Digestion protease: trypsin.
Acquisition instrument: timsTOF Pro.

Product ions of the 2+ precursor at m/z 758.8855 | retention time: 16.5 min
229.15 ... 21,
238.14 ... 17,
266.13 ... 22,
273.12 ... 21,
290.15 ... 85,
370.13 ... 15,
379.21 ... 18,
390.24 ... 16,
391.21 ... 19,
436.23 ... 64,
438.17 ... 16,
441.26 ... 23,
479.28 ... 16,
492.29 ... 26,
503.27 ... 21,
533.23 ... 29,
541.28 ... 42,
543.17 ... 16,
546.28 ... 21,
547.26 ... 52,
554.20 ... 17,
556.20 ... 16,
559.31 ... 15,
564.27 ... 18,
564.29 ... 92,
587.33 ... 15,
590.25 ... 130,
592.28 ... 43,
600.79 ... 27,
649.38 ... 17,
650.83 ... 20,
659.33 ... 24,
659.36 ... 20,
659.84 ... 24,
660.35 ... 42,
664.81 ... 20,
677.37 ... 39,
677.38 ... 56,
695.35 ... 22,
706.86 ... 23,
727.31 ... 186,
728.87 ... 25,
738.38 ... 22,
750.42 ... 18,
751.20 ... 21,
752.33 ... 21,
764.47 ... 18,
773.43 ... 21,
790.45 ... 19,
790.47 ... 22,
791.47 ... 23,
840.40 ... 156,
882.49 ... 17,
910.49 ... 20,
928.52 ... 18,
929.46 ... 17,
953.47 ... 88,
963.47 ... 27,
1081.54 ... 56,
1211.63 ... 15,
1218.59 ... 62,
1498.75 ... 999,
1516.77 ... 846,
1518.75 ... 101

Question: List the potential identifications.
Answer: QAVHQILHGQDDR
Confidence in the match: firm

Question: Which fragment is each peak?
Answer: y2-NH3 273.12, y2 290.15, internal HQI 379.21, b4 436.23, internal HGQD 438.17, internal HQIL 492.29, y4 533.23, y9²⁺ 541.28, b5-H2O 546.28, b5-NH3 547.26, b5 564.29, y5 590.25, y10-H2O²⁺ 600.79, a6 649.38, y11-NH3²⁺ 650.83, y11²⁺ 659.33, b6-H2O 659.36, b6-NH3 660.35, b6 677.37, y6 727.31, b7-NH3 773.43, b7 790.45, y7 840.40, b8-NH3 910.49, y8 953.47, y9 1081.54, y10 1218.59, prec 1516.77

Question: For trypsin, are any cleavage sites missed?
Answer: No missed cleavages.

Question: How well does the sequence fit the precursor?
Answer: That is an error of +1.5 ppm, since the calculated m/z is 758.8844.

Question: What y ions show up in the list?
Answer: y2, y4, y5, y6, y7, y8, y9, y10 and y11.

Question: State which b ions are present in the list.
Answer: b4, b5, b6 and b7.